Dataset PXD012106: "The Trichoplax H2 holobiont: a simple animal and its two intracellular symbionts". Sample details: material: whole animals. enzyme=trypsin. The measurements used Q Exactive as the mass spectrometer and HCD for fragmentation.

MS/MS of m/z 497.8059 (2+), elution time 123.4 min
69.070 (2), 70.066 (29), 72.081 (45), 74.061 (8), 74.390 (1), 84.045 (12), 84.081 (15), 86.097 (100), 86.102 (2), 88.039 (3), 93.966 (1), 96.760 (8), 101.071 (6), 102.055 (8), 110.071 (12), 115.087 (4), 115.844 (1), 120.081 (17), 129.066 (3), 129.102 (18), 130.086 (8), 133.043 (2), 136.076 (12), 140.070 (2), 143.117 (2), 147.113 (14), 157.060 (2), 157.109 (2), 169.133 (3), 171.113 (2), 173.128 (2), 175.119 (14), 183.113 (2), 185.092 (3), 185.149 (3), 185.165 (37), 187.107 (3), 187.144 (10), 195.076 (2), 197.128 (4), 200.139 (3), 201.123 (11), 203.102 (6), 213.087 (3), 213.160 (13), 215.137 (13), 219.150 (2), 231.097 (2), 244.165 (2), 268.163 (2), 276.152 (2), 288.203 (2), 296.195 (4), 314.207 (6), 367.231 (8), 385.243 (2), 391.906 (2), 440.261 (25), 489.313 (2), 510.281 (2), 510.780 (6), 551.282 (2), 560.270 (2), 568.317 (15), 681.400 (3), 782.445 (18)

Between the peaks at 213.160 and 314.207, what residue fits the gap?
The peaks are 101.047 apart, matching threonine (T) with residue mass 101.048.

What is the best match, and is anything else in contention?
IVTLQPPAR
Probability correct: 0.99

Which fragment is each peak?
imm P at 70.066 | imm V at 72.081 | imm T at 74.061 | imm Q-NH3 at 84.045 | imm L/I at 86.097 | imm Q at 101.071 | y1-H2O+ at 157.109 | internal VT-CO at 173.128 | y1+ at 175.119 | internal VT-H2O at 183.113 | a2+ at 185.165 | internal TL-CO at 187.144 | internal TL-H2O at 197.128 | internal VT at 201.123 | b2+ at 213.160 | internal TL at 215.137 | y5-NH3++ at 276.152 | b3-H2O+ at 296.195 | b3+ at 314.207 | y4+ at 440.261 | y5+ at 568.317 | y6+ at 681.400 | y7+ at 782.445

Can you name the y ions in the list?
y1, y4, y5, y6 and y7.

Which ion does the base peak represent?
The ion observed at m/z 86.097 is imm L/I. It represents the immonium ion of leucine or isoleucine.

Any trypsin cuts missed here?
No site was missed.